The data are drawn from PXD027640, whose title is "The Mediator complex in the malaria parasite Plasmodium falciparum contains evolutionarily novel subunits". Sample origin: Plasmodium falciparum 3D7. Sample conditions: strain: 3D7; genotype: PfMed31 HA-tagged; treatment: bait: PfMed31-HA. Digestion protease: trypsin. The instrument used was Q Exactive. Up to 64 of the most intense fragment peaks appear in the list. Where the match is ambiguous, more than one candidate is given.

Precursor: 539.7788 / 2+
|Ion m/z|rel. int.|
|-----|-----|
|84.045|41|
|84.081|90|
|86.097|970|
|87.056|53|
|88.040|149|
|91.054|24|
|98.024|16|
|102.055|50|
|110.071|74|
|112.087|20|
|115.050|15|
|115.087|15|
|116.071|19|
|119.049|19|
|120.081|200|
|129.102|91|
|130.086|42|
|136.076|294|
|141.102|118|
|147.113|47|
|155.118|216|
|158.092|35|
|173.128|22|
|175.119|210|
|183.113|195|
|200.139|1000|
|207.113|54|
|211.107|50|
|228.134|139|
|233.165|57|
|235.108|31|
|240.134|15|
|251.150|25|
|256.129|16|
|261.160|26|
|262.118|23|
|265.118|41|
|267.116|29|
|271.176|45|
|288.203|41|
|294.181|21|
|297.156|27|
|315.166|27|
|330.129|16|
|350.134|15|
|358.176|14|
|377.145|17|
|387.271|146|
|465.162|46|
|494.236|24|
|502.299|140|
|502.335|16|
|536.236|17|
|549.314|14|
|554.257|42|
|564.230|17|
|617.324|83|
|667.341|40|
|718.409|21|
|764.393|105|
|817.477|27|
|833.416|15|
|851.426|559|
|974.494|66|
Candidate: NISFDDVLR
Conf.: firm
Not ruled out: none found
Mass error: -2.2 ppm
Cleavages seen: 7 of 8
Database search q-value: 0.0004
Organism: Plasmodium falciparum
Explained peaks: 200.139 a2 | 86.097 immonium L/I | 851.426 y7 | 175.119 y1 | 120.081 immonium F | 88.040 immonium D | 387.271 y3 | 502.299 y4 | 228.134 b2 | 764.393 y6 | 617.324 y5 | 207.113 SF-CO internal | 87.056 a1 | 211.107 b2-NH3 | 465.162 SFDD internal | 271.176 y2-NH3 | 288.203 y2 | 158.092 y1-NH3 | 235.108 SF internal | 297.156 b3-H2O | 315.166 b3 | 112.087 immonium R-NH3 | 330.129 DDV internal | 350.134 SFD internal | 833.416 y7-H2O